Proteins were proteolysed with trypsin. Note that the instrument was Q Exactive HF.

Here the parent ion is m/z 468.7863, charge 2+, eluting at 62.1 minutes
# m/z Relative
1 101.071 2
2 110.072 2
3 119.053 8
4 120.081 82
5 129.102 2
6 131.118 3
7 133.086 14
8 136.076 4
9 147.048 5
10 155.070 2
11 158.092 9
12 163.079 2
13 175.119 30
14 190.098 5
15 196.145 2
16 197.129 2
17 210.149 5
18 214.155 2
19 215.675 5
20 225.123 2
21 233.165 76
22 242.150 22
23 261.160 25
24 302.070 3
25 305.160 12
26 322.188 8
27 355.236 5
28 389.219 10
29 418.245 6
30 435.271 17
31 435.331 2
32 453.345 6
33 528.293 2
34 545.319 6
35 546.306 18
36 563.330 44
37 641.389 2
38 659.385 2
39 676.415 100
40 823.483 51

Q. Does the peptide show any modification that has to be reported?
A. No modification to report.

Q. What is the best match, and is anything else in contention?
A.
1. IFIQLFR 99%

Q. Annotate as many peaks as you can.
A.
immonium Q	101.071
immonium F	120.081
y1-NH3	158.092
y1	175.119
int(IQ-CO)	214.155
a2	233.165
int(IQ)	242.150
b2	261.160
y2-NH3	305.160
y2	322.188
int(IQL)	355.236
int(FIQ)	389.219
y3-NH3	418.245
y3	435.271
y4-H2O	545.319
y4-NH3	546.306
y4	563.330
y5-NH3	659.385
y5	676.415
y6	823.483